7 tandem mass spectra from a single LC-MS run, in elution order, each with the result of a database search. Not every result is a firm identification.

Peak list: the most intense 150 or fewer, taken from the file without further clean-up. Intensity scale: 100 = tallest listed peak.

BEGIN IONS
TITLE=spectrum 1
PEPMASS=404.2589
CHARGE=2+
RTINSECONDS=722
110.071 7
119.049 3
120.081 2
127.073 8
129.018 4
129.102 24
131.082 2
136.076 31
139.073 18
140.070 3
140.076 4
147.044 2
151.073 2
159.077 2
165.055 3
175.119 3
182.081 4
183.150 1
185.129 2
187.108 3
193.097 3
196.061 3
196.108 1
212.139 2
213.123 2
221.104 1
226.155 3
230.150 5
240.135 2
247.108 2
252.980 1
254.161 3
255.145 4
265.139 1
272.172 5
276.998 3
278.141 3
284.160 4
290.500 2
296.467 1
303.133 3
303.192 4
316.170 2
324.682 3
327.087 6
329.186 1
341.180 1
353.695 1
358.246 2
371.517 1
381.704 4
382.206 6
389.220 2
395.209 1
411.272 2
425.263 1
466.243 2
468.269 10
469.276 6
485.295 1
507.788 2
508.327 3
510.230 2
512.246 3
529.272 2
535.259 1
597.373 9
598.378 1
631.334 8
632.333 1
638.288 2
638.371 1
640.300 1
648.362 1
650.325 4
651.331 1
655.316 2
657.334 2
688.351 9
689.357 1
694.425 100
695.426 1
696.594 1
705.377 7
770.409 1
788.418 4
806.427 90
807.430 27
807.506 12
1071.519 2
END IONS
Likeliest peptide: IPKKGPPA
Confidence: moderate, 70%
Alternative assignments: none
Ion assignments: 183.15 a(2), 187.11 y(2), 284.16 y(3), 341.18 y(4), 411.27 PKKG internal, 508.33 PKKGP internal, 597.37 y(6), 598.38 y(6) M+1, 694.43 y(7), 695.43 y(7) M+1, 807.51 parent

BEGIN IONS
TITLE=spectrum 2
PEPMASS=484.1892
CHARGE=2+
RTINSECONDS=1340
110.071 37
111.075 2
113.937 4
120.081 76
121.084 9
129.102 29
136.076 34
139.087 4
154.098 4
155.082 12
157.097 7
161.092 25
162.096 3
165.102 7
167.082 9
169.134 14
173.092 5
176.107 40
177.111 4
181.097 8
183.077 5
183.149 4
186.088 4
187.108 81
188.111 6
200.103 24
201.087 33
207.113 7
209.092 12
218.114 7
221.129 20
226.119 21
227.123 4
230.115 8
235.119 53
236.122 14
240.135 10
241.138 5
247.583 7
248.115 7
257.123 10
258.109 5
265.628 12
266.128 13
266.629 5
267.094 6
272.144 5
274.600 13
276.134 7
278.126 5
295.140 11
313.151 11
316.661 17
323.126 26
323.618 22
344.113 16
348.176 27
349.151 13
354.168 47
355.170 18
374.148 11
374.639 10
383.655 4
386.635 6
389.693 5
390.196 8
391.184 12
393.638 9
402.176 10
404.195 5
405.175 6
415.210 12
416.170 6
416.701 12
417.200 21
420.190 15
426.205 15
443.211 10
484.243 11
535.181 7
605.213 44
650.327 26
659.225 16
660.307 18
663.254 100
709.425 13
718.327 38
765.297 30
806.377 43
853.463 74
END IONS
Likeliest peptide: no peptide assigned

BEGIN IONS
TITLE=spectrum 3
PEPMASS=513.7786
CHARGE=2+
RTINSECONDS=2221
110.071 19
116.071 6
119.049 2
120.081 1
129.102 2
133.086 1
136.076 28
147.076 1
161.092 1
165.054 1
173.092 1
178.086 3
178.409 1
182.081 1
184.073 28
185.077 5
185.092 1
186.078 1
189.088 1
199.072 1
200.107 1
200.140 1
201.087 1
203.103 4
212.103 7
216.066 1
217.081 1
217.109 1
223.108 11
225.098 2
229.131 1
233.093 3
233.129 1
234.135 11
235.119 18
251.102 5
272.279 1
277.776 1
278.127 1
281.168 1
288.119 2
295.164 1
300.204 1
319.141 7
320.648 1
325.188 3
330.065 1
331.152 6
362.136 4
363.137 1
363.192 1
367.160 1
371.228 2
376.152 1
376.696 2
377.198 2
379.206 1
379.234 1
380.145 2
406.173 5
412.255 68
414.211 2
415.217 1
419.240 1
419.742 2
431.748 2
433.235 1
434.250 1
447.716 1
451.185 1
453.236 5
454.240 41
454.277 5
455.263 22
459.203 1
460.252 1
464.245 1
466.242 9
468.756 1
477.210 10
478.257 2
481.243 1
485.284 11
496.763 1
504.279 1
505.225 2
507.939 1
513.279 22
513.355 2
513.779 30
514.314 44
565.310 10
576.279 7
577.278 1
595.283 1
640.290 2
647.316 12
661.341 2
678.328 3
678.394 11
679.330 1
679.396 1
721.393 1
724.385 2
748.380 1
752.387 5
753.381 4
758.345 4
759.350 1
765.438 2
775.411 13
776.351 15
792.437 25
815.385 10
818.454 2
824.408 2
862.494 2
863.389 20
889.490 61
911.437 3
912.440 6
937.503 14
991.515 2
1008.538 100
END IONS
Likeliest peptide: HPNIVGYRA
Confidence: very strong, 98%
Alternative assignments: none
Formula: C46H71N15O12; Backbone bonds with an ion: 6 of 8; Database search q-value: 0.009; Stretches of unproven order: G6-R8
Ion assignments: 110.07 immonium H, 136.08 immonium Y, 217.11 b(2)-H2O, 229.13 y(2)-NH3, 235.12 b(2), 325.19 PNI internal, 331.15 b(3)-H2O, 460.25 b(8)-H2O(2+), 466.24 y(4), 513.78 parent(2+), 565.31 y(5), 678.39 y(6), 679.40 y(6) M+1, 775.41 y(7)-NH3, 792.44 y(7), 889.49 y(8), 937.50 b(8)

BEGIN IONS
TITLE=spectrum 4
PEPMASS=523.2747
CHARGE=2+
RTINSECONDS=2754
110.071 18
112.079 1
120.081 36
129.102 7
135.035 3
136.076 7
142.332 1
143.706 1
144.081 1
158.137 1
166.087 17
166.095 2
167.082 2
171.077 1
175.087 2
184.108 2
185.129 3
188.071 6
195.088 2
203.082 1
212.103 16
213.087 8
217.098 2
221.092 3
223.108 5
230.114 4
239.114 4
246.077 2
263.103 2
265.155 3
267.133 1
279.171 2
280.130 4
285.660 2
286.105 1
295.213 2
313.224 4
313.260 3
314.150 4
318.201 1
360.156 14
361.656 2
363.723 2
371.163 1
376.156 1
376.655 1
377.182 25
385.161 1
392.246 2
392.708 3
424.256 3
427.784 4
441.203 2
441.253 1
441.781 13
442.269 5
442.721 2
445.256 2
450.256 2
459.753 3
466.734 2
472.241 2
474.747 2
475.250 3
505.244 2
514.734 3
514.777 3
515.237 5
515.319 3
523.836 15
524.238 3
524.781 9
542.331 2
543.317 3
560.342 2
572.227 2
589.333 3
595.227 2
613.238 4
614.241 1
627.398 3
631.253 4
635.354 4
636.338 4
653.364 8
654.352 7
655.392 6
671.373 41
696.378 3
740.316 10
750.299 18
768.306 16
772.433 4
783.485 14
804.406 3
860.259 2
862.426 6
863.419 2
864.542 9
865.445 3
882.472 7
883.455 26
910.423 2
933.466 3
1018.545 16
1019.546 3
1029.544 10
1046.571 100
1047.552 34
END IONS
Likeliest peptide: not identified

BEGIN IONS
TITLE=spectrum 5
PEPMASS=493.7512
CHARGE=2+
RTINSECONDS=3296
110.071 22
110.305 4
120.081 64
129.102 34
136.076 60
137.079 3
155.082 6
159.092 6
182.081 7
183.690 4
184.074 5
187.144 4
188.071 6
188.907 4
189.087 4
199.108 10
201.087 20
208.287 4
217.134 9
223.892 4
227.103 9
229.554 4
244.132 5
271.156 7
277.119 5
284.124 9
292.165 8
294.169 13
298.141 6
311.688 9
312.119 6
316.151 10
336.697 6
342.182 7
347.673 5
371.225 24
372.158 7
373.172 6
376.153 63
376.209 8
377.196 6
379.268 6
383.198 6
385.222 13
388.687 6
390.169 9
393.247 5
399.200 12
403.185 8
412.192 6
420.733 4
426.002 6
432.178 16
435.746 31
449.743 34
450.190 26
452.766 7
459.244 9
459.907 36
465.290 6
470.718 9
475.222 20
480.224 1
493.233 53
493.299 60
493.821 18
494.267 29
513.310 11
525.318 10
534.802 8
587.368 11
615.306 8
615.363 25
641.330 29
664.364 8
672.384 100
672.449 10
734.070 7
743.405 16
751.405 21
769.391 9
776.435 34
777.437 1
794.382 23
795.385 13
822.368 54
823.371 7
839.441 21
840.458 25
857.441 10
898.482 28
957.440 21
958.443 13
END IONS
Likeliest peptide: unknown
A peptide near this m/z would explain some peaks: FPRTLGPEA [z=2] - 316.15 y(3), 373.17 y(4), 615.36 b(5), 672.38 b(6), 743.41 y(7), 840.46 y(8), 898.48 b(8)

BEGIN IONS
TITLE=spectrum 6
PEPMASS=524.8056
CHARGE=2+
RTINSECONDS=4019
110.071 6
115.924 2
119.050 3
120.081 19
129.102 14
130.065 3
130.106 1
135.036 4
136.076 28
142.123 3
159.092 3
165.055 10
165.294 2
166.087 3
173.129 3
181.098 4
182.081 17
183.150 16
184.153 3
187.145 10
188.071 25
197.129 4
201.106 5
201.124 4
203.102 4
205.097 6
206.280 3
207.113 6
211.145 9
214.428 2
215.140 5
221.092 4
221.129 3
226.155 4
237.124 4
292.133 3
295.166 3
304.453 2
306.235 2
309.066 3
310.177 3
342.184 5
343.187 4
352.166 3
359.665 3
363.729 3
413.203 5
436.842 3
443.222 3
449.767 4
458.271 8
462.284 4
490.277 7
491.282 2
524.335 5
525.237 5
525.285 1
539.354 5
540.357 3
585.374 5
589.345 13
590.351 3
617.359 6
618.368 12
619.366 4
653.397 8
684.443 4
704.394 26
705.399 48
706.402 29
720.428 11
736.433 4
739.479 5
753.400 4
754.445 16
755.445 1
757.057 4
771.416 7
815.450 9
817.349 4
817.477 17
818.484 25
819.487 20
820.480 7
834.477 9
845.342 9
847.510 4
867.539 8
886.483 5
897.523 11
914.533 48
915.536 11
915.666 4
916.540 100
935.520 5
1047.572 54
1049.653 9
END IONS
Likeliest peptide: ITNPKSLLY
Confidence: strong, 85%
Alternative assignments: none
Formula: C49H81N11O14; Backbone bonds with an ion: 5 of 8; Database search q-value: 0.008; Stretches of unproven order: P4-L7
Ion assignments: 136.08 immonium Y, 182.08 y(1), 187.15 a(2), 197.13 b(2)-H2O, 215.14 b(2), 295.17 y(2), 720.43 y(6), 736.43 b(7)-H2O, 754.45 b(7), 755.45 b(7) M+1, 834.48 y(7), 867.54 b(8), 935.52 y(8)
Likely also present: MPLSTIREV [z=2] - 342.18 b(3), 617.36 y(5), 704.39 y(6), 817.48 y(7), 914.53 y(8)

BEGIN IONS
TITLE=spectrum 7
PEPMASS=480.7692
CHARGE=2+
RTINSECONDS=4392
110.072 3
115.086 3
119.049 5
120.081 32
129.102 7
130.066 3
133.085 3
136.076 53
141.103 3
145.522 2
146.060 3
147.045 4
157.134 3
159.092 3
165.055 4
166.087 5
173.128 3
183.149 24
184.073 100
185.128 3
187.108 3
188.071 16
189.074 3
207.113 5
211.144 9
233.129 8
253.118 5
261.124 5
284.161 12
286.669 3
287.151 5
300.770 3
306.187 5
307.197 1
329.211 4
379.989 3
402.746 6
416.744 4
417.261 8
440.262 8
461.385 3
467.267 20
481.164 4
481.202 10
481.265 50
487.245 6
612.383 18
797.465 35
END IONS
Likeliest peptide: YPLFRPPA
Confidence: strong, 85%
Alternative assignments: none
Formula: C48H69N11O10; Backbone bonds with an ion: 5 of 7; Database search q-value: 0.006; Stretches of unproven order: L3-F4, P7-A8
Ion assignments: 120.08 immonium F, 136.08 immonium Y, 187.11 y(2), 233.13 a(2), 261.12 b(2), 284.16 y(3), 417.26 LFR internal, 440.26 y(4), 797.47 y(7)

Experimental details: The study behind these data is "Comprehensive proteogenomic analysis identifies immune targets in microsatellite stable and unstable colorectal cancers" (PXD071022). Species sampled: Homo sapiens. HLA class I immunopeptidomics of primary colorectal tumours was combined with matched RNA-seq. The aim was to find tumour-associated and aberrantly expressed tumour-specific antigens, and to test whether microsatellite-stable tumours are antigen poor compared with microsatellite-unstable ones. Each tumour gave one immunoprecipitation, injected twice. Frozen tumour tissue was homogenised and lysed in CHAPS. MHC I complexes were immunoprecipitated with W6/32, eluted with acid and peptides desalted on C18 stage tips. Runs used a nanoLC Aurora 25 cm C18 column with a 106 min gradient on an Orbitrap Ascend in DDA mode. Sample details: material: primary tumor tissue (colon); clinical group: colorectal adenocarcinoma; extract: HLA class I peptides (W6/32 immunoprecipitation). No protease digestion was performed before the peptides were measured. Instrument = Orbitrap Ascend.